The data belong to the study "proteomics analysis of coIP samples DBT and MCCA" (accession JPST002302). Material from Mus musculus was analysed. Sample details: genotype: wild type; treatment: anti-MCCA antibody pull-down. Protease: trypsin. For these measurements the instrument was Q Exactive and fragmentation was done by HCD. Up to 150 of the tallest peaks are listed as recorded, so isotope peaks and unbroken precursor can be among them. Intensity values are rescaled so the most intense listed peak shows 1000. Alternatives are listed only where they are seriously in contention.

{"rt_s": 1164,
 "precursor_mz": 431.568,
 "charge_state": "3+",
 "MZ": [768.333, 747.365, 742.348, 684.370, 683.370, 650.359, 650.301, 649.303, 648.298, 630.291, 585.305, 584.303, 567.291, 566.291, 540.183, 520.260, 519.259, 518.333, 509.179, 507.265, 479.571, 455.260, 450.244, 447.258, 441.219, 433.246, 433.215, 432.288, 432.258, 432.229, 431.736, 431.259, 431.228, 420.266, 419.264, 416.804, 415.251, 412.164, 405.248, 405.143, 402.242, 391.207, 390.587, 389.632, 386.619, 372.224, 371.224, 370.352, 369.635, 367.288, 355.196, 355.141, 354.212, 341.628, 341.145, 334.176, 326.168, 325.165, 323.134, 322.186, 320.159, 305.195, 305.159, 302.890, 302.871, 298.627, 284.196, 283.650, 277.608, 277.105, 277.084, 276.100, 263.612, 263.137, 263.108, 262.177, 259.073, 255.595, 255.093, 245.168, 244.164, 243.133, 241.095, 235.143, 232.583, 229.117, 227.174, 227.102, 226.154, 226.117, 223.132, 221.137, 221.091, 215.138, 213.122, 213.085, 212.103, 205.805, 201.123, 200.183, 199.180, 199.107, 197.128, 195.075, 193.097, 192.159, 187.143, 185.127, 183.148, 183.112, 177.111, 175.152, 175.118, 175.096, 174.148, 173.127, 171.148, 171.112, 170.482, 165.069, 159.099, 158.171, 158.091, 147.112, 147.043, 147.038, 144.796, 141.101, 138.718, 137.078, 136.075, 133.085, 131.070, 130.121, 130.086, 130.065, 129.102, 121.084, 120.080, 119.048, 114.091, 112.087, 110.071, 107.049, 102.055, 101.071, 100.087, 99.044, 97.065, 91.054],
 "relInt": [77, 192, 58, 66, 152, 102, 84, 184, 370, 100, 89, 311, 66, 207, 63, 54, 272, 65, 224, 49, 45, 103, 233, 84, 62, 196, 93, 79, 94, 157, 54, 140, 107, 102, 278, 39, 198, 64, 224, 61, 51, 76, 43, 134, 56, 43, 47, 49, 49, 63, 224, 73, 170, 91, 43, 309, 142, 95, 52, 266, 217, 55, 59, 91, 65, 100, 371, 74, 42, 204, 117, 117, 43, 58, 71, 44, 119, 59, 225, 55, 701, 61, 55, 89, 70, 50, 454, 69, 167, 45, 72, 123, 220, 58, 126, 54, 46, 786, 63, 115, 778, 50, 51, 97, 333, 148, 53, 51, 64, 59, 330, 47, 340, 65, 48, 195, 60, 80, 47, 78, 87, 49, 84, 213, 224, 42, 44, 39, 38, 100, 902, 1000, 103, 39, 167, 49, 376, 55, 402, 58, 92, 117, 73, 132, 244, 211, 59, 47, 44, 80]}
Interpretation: ILGYVVEM[+15.9949]QPK, 99%
Mods: oxidation on M8
Elemental formula: C59H97N13O17S
Calculated monoisotopic mass: 1291.6846 Da
Explained intensity: 39%
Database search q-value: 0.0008
Protein match: Titin (Ttn, A2ASS6)
Position in protein: 26033-26043
Fragment ions:
136.075 immonium Y
199.180 a2
244.164 y2
227.174 b2
129.102 y1-H2O
284.196 b3
648.298 y5
584.303 y5-CH4SO
334.176 int(LGY)
419.264 a4
519.259 y4
102.055 immonium E
355.196 y3-NH3
320.159 int(GYV)
147.112 y1
101.071 immonium Q
747.365 y6
649.303 y5+i
354.212 y3-H2O
130.086 y1-NH3
226.154 y2-H2O
683.370 y6-CH4SO
200.183 a2+i
455.260 y4-CH4SO
420.266 a4+i
137.078 immonium Y+i
630.291 y5-H2O
585.305 y5-CH4SO+i
650.301 y5+2i
447.258 b4
684.370 y6-CH4SO+i
405.143 int(EM[+15.9949]Q)
245.168 y2+i
520.260 y4+i